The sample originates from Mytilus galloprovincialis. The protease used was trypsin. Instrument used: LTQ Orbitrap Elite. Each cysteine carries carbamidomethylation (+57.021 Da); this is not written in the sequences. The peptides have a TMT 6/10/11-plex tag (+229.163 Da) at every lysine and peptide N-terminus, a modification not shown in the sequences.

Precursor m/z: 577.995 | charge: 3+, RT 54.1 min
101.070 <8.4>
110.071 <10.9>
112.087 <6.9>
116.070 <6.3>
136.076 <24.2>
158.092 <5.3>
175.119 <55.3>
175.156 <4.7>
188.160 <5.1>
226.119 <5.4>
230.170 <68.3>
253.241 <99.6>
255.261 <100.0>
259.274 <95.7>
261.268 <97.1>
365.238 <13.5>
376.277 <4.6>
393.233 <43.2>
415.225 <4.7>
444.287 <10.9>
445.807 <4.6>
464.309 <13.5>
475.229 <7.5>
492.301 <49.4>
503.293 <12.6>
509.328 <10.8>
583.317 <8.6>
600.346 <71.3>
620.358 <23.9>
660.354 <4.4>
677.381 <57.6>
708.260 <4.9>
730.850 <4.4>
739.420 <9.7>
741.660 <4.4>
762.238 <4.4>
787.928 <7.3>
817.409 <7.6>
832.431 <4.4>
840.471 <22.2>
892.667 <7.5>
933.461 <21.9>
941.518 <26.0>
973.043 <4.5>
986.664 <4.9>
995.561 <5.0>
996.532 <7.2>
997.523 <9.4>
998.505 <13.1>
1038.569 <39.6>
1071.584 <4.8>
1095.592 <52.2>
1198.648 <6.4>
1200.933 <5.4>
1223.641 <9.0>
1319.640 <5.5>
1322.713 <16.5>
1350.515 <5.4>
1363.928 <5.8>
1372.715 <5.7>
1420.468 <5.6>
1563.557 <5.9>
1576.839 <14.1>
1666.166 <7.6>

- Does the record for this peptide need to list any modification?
  Nope.

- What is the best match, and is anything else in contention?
  YVQGPTTRPQTVR - 99%

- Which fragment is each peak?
    101.070 Q immonium
  112.087 R-NH3 immonium
  136.076 Y immonium
  158.092 y1-NH3
  175.119 y1
  226.119 int(PQ)
  230.170 whole tag
  365.238 a1
  393.233 b1
  464.309 a2
  492.301 b2
  503.293 y4
  583.317 y5-NH3
  600.346 y5
  620.358 b3
  660.354 b4-NH3
  677.381 b4
  739.420 y6-NH3
  840.471 y7-NH3
  941.518 y8-NH3
  1038.569 y9-NH3
  1095.592 y10-NH3
  1223.641 y11-NH3
  1322.713 y12-NH3

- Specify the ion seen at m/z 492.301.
  The peak at m/z 492.301 is assigned to b2, which represents the first 2 residues (YV), charge 1+.

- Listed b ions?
  b1, b2, b3 and b4.

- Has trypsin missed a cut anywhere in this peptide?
  There are none.